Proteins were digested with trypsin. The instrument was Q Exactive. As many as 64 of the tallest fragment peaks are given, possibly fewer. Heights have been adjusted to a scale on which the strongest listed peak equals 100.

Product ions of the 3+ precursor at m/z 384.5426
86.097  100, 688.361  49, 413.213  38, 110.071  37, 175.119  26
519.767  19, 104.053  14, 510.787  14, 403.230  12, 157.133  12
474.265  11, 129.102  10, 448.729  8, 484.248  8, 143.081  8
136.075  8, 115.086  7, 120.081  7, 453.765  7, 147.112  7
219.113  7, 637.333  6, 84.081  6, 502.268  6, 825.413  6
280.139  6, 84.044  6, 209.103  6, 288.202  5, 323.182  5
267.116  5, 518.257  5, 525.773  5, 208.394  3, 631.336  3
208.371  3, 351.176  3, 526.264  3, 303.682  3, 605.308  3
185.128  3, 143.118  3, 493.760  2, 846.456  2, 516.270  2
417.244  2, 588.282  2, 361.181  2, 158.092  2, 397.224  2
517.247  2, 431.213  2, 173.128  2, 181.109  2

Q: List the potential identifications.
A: IAAAHGLDVER
Chance of being right: 99%

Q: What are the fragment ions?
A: 175.119 -> y1; 403.230 -> y3; 518.257 -> y4; 631.336 -> y5; 688.361 -> y6; 825.413 -> y7; 413.213 -> y7^2; 448.729 -> y8^2; 484.248 -> y9^2; 519.767 -> y10^2; 185.128 -> b2; 158.092 -> y1-NH3; 157.133 -> a2; 115.086 -> AA-CO internal; 143.081 -> AA internal; 181.109 -> AH-CO internal; 209.103 -> AH internal; 280.139 -> AAH internal; 351.176 -> AAAH internal; 84.044 -> E-H2O immonium; 86.097 -> L/I immonium; 110.071 -> H immonium